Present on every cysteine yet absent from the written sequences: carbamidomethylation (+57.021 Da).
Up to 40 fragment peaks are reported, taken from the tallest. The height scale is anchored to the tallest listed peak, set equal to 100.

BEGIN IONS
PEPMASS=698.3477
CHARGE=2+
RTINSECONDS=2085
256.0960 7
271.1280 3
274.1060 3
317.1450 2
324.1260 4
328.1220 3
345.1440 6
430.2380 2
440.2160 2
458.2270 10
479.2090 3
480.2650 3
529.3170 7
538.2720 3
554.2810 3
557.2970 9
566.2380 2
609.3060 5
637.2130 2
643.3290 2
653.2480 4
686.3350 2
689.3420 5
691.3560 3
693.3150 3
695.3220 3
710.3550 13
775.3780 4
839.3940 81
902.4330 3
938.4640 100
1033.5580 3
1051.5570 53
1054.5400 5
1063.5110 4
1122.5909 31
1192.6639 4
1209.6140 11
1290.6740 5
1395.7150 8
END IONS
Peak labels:
| m/z | ion |
|---|---|
| 480.2650 | y3 |
| 609.3060 | y4 |
| 710.3550 | y5 |
| 839.3940 | y6 |
| 938.4640 | y7 |
| 1051.5570 | y8 |
| 1122.5909 | y9 |
| 1209.6140 | y10 |
| 274.1060 | b3 |
| 345.1440 | b4 |
| 458.2270 | b5 |
| 557.2970 | b6 |
| 686.3350 | b7 |
| 1063.5110 | b10 |
| 693.3150 | y5-NH3 |
| 1033.5580 | y8-H2O |
| 256.0960 | b3-H2O |
| 440.2160 | b5-H2O |
| 317.1450 | a4 |
| 689.3420 | parent-H2O 2+ |
Best match: DASALVETEFWK 0.99
Mods: none; Calculated mass: 1394.6718 Da; Cleavages seen: 9 of 11; Order taken from the database: D1-A2, W11-K12

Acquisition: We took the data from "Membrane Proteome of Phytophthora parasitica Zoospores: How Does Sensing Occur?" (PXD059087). The sample was prepared from Phytophthora nicotianae. Sample conditions: material: zoospore flagella membrane fraction; time: zoospore stage; medium: V8 liquid medium, then 2% water agar for 7 days, zoospores released in water; extract: membrane-enriched (Mem-PER), SDS-PAGE gel band in-gel tryptic digest. The digest was prepared with trypsin. Source instrument: timsTOF Pro.